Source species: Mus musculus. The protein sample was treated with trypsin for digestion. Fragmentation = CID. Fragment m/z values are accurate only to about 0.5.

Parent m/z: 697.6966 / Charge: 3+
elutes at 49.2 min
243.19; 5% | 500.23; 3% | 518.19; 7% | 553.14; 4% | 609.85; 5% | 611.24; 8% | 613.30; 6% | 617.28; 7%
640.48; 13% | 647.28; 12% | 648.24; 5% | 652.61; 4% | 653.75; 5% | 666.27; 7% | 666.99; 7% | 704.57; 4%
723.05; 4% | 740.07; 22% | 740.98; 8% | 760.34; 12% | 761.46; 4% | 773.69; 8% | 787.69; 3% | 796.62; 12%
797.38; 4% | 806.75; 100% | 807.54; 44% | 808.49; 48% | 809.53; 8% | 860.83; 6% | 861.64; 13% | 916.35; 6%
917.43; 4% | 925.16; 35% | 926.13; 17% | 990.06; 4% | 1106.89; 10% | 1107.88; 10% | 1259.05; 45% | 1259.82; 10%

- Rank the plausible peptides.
  - LEQEIATYRNLLEGQDAK (prob. 0.99)

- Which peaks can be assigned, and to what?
  b14-H2O²⁺ 806.75, y16²⁺ 925.16, y13²⁺ 740.07, y6 647.28, y7 760.34, y14²⁺ 796.62, y16³⁺ 617.28, y5 518.19, y15²⁺ 860.83, b5 613.30, y6 13C 648.24, y11²⁺ 653.75, b2 243.19, b10²⁺ 609.85, b12²⁺ 723.05, y7 13C 761.46, y12²⁺ 704.57, b9²⁺ 553.14